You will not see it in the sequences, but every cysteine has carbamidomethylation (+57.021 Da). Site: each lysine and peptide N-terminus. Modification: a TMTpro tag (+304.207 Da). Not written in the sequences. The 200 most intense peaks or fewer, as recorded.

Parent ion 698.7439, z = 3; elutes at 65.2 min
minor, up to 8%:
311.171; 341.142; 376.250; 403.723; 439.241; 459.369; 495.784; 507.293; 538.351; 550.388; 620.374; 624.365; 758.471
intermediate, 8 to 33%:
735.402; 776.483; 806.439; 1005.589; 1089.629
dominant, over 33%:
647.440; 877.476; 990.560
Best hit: AMLDAALVQTEPVK
Reliability: confident, 99%
Close rivals: none in contention
Molecular formula: C81[13C]14H162N18[15N]4O27S; Explained intensity: 93%; Bond coverage: 11 of 13; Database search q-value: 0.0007; Protein match: Pleckstrin homology domain-containing family A member 5 (PLEKHA5, Q9HAU0); Location: 262-275; Taxon: Homo sapiens
Fragment annotation: 376.250 b1, 507.293 b2, 550.388 y2, 620.374 b3, 647.440 y3, 735.402 b4, 758.471 y4-H2O, 776.483 y4, 806.439 b5, 877.476 b6, 990.560 b7, 1005.589 y6, 1089.629 b8

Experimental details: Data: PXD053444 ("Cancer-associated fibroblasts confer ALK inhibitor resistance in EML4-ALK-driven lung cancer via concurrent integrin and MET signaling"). Species: Homo sapiens. Urea lysis, reduction/alkylation, Lys-C digestion, TMTpro 16-plex labelling, pooling, high-pH reversed-phase fractionation into 24 concatenated fractions; nanoLC C18 120-min gradient, Q Exactive HF-X, top-20 DDA. Sample conditions: run type: fraction series; extract: whole proteome (no phospho-enrichment); tmt channels: vehicle (DMSO) or ALK inhibitor (AL1), monoculture or coculture with fibroblasts, 4 replicates each; fraction: 17.